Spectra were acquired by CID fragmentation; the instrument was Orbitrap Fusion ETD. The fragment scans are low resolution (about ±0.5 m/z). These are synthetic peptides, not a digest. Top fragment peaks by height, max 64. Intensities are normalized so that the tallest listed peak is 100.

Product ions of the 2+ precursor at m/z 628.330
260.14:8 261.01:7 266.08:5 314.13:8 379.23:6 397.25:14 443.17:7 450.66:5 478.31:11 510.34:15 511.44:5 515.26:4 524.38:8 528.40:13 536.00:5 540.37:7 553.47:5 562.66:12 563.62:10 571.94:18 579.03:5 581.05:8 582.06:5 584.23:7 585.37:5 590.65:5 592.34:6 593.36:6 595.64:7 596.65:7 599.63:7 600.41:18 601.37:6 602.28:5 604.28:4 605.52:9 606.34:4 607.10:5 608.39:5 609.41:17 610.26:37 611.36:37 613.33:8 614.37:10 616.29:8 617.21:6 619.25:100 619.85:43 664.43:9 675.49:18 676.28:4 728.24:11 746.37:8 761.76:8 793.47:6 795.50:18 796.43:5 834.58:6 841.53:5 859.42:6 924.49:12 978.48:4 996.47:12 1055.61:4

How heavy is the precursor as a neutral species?
The neutral mass is 1254.645 Da, from (m/z − 1.00728) × 2.

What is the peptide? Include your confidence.
EAMEWVIHKL [99%]

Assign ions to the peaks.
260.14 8 y2
261.01 7 unassigned
266.08 5 unassigned
314.13 8 b3-H2O
379.23 6 y3-H2O
397.25 14 y3
443.17 7 b4-H2O
450.66 5 unassigned
478.31 11 unassigned
510.34 15 y4
511.44 5 y4 13C
515.26 4 unassigned
524.38 8 unassigned
528.40 13 y8²⁺
536.00 5 unassigned
540.37 7 unassigned
553.47 5 unassigned
562.66 12 unassigned
563.62 10 unassigned
571.94 18 unassigned
579.03 5 unassigned
581.05 8 unassigned
582.06 5 unassigned
584.23 7 unassigned
585.37 5 unassigned
590.65 5 unassigned
592.34 6 y5-NH3
593.36 6 unassigned
595.64 7 unassigned
596.65 7 unassigned
599.63 7 unassigned
600.41 18 unassigned
601.37 6 unassigned
602.28 5 unassigned
604.28 4 unassigned
605.52 9 unassigned
606.34 4 unassigned
607.10 5 unassigned
608.39 5 unassigned
609.41 17 y5
610.26 37 unassigned
611.36 37 unassigned
613.33 8 unassigned
614.37 10 unassigned
616.29 8 unassigned
617.21 6 unassigned
619.25 100 precursor-H2O²⁺
619.85 43 unassigned
664.43 9 unassigned
675.49 18 unassigned
676.28 4 unassigned
728.24 11 b6-H2O
746.37 8 b6
761.76 8 unassigned
793.47 6 unassigned
795.50 18 y6
796.43 5 y6 13C
834.58 6 unassigned
841.53 5 unassigned
859.42 6 b7
924.49 12 y7
978.48 4 b8-H2O
996.47 12 b8
1055.61 4 y8

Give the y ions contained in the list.
y2, y3, y4, y5, y6, y7 and y8.